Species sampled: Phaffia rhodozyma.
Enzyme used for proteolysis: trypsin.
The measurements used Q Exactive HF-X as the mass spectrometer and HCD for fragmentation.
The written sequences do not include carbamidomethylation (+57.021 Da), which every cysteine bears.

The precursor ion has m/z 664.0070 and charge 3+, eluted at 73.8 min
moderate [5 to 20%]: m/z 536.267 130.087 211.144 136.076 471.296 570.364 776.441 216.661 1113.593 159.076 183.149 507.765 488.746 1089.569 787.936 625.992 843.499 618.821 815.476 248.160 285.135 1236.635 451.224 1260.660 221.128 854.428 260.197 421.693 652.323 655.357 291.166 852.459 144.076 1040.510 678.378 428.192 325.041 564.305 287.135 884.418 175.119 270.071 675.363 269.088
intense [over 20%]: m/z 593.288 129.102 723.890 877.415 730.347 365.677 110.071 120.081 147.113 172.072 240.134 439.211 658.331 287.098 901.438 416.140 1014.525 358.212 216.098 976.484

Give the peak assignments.
147.113 y1 +K | 248.160 y2 +T | 536.267 y6 | 593.288 y7 +G | 730.347 y8 +H | 365.677 y8^2 | 877.415 y9 +F | 439.211 y9^2 | 976.484 y10 +V | 488.746 y10^2 | 1089.569 y11 +L | 1236.635 y12 +F | 618.821 y12^2 | 675.363 y13^2 +L | 723.890 y14^2 +P | 787.936 y15^2 +K | 852.459 y16^2 +E | 625.992 y18^3 +GD | 172.072 b2 +NG | 287.098 b3 +D | 416.140 b4 +E | 901.438 b8 | 451.224 b8^2 | 1014.525 b9 +L | 507.765 b9^2 | 1113.593 b10 +V | 1260.660 b11 +F | 129.102 y1-H2O | 130.087 y1-NH3 | 269.088 b3-H2O | 270.071 b3-NH3 | 884.418 b8-NH3 | 144.076 a2 | 658.331 prec-NH3^3 | 183.149 internal PL-CO | 211.144 internal PL | 285.135 internal FH | 358.212 internal PLF | 471.296 internal PLFL | 570.364 internal PLFLV | 110.071 imm. H | 120.081 imm. F

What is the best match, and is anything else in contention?
NGDEKPLFLVFHGGSGSTK (99%)